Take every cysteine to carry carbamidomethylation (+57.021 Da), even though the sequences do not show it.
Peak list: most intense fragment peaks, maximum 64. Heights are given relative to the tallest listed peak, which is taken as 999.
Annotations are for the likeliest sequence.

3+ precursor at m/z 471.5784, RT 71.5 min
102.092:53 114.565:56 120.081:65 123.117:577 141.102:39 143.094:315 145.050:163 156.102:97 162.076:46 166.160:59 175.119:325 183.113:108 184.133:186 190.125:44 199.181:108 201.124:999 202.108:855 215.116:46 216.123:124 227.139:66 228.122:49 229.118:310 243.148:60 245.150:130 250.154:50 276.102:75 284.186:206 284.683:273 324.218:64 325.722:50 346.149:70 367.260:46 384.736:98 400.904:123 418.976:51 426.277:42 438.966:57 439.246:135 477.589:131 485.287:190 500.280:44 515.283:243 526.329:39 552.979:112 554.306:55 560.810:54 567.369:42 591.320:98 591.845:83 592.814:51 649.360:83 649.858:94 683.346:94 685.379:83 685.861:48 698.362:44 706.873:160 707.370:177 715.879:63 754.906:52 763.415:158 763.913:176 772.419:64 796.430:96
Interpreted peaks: 175.12 [y1], 554.31 [y4], 683.35 [y5], 796.43 [y6]
Putative peptide: M(ox)STPAIIEHIER
Probability: 90%
Other contenders: none found
Formula: C60H101N17O20S; Calculated mass: 1411.7130 Da; Mass error: +0.3 ppm; Intensity explained: 7%; Cleavages seen: 4 of 11; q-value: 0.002; Neutral mass: 1411.713 Da; Order not fixed by the main ion series: M1-I6, H9-E11

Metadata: The digestion used trypsin. The measurements used Q Exactive HF-X as the mass spectrometer and HCD for fragmentation.